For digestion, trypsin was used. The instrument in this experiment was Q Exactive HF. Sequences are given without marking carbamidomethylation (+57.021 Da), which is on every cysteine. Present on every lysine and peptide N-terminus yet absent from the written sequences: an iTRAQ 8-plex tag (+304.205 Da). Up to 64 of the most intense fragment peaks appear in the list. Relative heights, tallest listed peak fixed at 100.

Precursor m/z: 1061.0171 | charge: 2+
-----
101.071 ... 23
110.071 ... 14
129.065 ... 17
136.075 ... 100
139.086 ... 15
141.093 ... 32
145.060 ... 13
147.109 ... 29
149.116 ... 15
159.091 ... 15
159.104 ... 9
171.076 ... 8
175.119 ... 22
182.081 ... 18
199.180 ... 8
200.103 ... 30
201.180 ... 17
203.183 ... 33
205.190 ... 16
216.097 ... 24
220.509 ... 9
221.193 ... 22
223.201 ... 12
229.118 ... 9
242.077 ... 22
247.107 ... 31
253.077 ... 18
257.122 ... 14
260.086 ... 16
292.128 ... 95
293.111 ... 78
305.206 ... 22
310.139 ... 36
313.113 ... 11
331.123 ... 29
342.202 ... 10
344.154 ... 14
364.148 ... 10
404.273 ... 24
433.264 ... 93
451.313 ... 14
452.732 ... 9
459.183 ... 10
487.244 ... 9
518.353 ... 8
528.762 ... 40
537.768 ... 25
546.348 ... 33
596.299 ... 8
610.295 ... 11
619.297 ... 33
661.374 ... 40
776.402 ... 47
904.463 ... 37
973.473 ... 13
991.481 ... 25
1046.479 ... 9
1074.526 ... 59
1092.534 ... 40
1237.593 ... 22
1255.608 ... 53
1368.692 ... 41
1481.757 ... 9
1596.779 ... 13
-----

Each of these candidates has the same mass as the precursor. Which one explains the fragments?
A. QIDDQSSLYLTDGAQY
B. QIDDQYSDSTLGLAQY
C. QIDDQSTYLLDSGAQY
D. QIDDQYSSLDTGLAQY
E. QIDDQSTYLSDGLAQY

C, QIDDQSTYLLDSGAQY. Number of matched b and y ions: 8 for A, 7 for B, 13 for C, 7 for D and 11 for E.

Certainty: firm, 99%
Assignments:
101.071  Imm-Q
129.065  int. GA
136.075  Imm-Y
145.060  int. SG
182.081  y1
200.103  int. AQ
216.097  int. QS
229.118  int. ID
257.122  int. GAQ
260.086  int. DSG
292.128  y2-H2O
293.111  y2-NH3
305.206  whole tag
310.139  y2
313.113  int. DQS-H2O
331.123  int. DQS
344.154  int. SGAQ
364.148  y3-NH3
433.264  b1
518.353  a2
546.348  b2
661.374  b3
776.402  b4
904.463  b5
973.473  b6-H2O
991.481  b6
1074.526  b7-H2O
1092.534  b7
1237.593  b8-H2O
1255.608  b8
1368.692  b9
1481.757  b10
1596.779  b11